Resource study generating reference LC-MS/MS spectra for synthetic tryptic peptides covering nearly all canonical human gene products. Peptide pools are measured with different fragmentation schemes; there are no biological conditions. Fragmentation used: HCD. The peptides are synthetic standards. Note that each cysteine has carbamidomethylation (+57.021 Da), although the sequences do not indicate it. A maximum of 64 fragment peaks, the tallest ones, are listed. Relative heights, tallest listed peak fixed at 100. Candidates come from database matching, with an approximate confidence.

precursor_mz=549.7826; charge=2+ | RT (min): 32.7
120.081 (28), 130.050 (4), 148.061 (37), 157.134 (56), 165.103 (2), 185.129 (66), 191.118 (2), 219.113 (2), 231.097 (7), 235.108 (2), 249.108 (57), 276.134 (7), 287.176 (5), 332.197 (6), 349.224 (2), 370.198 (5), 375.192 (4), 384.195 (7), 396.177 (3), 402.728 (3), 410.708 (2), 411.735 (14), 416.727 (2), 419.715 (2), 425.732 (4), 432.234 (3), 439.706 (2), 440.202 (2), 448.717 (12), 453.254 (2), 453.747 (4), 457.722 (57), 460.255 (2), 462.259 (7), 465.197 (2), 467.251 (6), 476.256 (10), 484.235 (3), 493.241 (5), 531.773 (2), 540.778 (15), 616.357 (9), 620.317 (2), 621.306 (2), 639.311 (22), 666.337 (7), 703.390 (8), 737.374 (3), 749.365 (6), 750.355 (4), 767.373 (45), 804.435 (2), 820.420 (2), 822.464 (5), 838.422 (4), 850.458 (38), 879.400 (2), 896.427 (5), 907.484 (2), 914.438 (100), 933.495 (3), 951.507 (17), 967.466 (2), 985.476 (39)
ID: LAFQRSFTE
Reliability: 0.99
Other possibilities: none
Chemical formula: C50H75N13O15; Theoretical neutral mass: 1097.5506 Da; Precursor error: +0.1 ppm; Intensity explained: 88%; Backbone bonds with an ion: 8 of 8; Order taken from the database: none
Matched peaks: y7 (914.44) | b2 (185.13) | y7 2+ (457.72) | y2 (249.11) | a2 (157.13) | y6 (767.37) | y8 (985.48) | b7 (850.46) | y1 (148.06) | immonium F (120.08) | y5 (639.31) | b8 (951.51) | precursor-H2O 2+ (540.78) | y7-H2O 2+ (448.72) | b8 2+ (476.26) | b5 (616.36) | b6 (703.39) | y2-H2O (231.10) | int. FQ (276.13) | b8-H2O 2+ (467.25) | b3 (332.20) | y6-H2O (749.37) | a7 (822.46) | y7-H2O (896.43) | y8 2+ (493.24) | y1-H2O (130.05) | b7 2+ (425.73) | y8-H2O 2+ (484.24) | int. FQR (432.23) | y3 (396.18) | b8-H2O (933.50) | b4 (460.26) | y4-H2O (465.20) | y8-H2O (967.47) | int. AF-CO (191.12) | y5-H2O (621.31) | b7-H2O 2+ (416.73) | int. SF (235.11) | int. AF (219.11)